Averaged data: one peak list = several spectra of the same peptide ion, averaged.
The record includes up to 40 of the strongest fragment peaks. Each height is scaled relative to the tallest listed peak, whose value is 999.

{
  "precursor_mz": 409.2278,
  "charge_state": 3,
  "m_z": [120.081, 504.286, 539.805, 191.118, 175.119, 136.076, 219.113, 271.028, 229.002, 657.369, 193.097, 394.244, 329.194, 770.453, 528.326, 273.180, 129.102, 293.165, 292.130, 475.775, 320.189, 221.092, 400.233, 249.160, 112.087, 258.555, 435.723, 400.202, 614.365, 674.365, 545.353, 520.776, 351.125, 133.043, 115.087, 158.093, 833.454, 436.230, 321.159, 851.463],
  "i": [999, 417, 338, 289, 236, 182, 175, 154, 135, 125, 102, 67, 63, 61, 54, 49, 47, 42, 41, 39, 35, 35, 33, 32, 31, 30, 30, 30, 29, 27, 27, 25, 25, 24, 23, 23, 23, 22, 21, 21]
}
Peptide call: FAGYIETLRR
Assignment confidence: very high, 99%
Also possible: none close
Formula: C56H88N16O15; Calculated mass: 1224.6615 Da; Share of listed intensity explained: 79%; Bonds covered: 6 of 9; Source protein: Keratin, type II cuticular Hb3 (KRT83, P78385); Protein positions: 160-169; Organism: Homo sapiens; Residues the ladder does not order: I5-E6, T7-R9
Peak annotations: 112.09 = R-17 immonium; 120.08 = F immonium; 136.08 = Y immonium; 158.09 = y1-17; 175.12 = y1; 191.12 = a2; 193.10 = int GY-28; 219.11 = b2; 221.09 = int GY; 273.18 = y4^2; 292.13 = int AGY; 394.24 = y6^2; 475.78 = y7^2; 504.29 = y8^2; 528.33 = y4-17; 539.81 = y9^2; 545.35 = y4; 657.37 = y5-17; 770.45 = y6-17

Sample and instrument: This sample is of Homo sapiens origin. For these spectra the fragmentation method was HCD.